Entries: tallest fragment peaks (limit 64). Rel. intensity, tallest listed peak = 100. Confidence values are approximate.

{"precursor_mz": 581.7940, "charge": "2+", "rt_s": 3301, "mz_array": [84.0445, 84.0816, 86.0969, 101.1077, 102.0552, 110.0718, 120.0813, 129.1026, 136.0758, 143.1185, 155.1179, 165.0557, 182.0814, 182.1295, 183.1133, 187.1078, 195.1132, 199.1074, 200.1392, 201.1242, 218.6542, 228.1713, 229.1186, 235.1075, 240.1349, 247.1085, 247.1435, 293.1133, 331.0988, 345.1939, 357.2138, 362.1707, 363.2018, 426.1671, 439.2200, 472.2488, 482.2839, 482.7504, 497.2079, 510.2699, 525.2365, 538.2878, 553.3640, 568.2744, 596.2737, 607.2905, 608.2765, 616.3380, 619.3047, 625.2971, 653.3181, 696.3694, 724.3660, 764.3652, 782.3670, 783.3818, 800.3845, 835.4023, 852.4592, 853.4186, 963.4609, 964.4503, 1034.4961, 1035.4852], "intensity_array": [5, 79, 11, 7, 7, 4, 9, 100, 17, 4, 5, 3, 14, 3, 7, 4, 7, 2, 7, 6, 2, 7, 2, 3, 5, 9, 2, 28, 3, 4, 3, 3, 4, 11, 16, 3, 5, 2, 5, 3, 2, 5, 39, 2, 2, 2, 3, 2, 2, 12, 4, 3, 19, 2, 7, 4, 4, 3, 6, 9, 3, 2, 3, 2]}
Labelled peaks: 182.08 = y1, 439.22 = y3, 538.29 = y4, 653.32 = y5, 800.38 = y6, 963.46 = y7, 1034.50 = y8, 200.14 = b2, 363.20 = b3, 510.27 = b4, 625.30 = b5, 724.37 = b6, 852.46 = b7, 293.11 = y2-H2O, 782.37 = y6-H2O, 182.13 = b2-H2O, 183.11 = b2-NH3, 345.19 = b3-H2O, 607.29 = b5-H2O, 608.28 = b5-NH3, 482.75 = b8-NH3++, 101.11 = a1, 696.37 = a6, 357.21 = int. VKE, 362.17 = int. FDV, 426.17 = int. YFD, 525.24 = int. YFDV, 84.04 = Imm-E-H2O, 84.08 = Imm-K-NH3, 102.06 = Imm-E, 120.08 = Imm-F, 136.08 = Imm-Y
First choice: KAYFDVKEY (99%)
Mods: none; Elemental formula: C56H79N11O16; Calculated monoisotopic mass: 1161.5706 Da; Error: +2.4 ppm; Share of listed intensity explained: 53%; Backbone bonds with an ion: 8 of 8; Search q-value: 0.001; Species: Homo sapiens; Order not shown by the fragments: none

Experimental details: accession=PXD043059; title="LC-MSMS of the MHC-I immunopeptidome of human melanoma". The sample was sourced from Homo sapiens. Recorded for this sample: extract: MHC class I immunoprecipitated peptides. Note that the peptides were measured with no protease digestion. Spectrometer: orbitrap.